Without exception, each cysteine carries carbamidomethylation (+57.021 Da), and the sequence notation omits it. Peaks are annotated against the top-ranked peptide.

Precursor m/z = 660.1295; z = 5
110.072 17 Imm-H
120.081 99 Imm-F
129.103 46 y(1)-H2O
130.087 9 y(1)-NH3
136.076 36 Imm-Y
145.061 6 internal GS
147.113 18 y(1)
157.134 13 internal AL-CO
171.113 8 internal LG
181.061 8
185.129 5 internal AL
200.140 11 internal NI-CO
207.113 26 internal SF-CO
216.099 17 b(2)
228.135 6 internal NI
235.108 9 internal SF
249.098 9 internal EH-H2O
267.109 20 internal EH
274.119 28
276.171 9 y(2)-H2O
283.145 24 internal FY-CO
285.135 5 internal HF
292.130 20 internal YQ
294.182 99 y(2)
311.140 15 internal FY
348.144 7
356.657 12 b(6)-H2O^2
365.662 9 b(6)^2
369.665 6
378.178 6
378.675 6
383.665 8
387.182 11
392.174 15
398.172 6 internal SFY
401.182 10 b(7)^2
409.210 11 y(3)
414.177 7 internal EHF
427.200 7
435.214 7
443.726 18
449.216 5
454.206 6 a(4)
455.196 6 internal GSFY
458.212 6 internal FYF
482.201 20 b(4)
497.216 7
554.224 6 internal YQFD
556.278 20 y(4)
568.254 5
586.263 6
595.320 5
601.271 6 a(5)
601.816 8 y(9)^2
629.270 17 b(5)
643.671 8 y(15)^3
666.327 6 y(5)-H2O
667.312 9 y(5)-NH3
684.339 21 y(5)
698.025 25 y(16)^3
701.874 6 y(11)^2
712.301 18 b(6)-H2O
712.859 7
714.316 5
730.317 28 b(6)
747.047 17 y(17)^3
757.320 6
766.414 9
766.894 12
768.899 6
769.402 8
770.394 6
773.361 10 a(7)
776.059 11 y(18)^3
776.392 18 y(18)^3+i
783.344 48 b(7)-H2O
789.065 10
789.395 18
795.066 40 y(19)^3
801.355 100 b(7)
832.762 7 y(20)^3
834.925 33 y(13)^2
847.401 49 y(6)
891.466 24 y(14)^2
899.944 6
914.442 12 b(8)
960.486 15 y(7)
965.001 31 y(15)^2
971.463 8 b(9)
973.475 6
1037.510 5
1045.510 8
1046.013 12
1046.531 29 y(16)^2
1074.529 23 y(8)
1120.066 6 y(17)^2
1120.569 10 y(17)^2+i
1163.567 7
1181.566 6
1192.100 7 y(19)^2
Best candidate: SQEHFTALGSFYFLHESLKNIYQFDFK - firm
PTMs: none; Chemical formula: C157H218N36O43; Precursor error: +4.0 ppm; Intensity explained: 82%; Backbone bonds with an ion: 22 of 26; From protein: Inositol polyphosphate-5-phosphatase A (INPP5A, Q14642); Location: 97-123; Organism: Homo sapiens; Residues the ladder does not order: S1-Q2, E3-H4, H15-E16, S17-L18

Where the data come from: The sample was taken from Homo sapiens. For digestion, trypsin was used. Note that fragmentation was by HCD.